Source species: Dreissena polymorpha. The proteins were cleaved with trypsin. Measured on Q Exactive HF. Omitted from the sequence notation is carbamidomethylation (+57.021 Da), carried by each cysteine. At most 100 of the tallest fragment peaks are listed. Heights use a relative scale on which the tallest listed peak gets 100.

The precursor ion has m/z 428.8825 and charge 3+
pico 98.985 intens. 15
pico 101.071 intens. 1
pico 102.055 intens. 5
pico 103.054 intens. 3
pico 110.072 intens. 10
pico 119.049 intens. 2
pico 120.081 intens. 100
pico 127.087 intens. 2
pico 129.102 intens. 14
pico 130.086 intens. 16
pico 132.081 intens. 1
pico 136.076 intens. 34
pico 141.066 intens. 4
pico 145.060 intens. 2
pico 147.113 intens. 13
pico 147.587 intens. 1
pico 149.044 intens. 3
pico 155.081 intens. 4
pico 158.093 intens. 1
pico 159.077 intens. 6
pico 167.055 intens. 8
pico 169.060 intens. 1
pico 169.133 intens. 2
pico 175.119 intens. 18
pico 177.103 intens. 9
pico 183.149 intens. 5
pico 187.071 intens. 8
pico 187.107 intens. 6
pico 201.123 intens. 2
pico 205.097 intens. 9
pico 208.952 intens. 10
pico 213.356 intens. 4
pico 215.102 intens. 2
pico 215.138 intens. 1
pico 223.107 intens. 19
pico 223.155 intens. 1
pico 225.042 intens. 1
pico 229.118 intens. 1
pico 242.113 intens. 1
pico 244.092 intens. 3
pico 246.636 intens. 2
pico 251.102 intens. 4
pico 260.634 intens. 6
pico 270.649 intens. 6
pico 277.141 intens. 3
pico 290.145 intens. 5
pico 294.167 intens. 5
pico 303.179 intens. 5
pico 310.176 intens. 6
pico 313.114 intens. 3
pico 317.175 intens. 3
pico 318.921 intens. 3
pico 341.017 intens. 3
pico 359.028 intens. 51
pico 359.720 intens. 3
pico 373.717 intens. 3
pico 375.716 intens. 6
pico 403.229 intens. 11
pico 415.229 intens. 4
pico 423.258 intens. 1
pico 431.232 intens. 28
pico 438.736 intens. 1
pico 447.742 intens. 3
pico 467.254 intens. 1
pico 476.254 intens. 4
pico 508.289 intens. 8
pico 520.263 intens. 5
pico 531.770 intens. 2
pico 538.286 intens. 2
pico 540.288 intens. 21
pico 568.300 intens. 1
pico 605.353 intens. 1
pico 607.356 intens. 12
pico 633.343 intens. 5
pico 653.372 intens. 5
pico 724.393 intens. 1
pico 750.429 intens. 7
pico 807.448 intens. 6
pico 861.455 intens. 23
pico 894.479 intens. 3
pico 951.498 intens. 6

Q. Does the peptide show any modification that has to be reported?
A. No, none.

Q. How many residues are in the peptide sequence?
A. The peptide has 12 residues.

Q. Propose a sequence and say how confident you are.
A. FGEGSGPIHLDR
Probability correct: 0.99

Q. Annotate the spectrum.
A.
102.055 immonium E
110.072 immonium H
120.081 immonium F
158.093 y1-NH3
175.119 y1
177.103 a2
205.097 b2
242.113 internal-SGP
244.092 internal-GEG
270.649 y4^2
290.145 y2
375.716 y6^2
403.229 y3
438.736 y8-H2O^2
447.742 y8^2
467.254 y9-H2O^2
476.254 y9^2
531.770 y10-H2O^2
540.288 y4
653.372 y5
750.429 y6
807.448 y7
894.479 y8
951.498 y9

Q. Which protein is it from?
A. SRCR domain-containing protein (DPMN_073559, A0A9D4HDE6), residues 177 to 188.

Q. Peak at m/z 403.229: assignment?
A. That peak, m/z 403.229, is y3: the last 3 residues (LDR), charge 1+.

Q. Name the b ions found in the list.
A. b2.

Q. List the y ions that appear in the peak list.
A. y1, y2, y3, y4, y5, y6, y7, y8 and y9.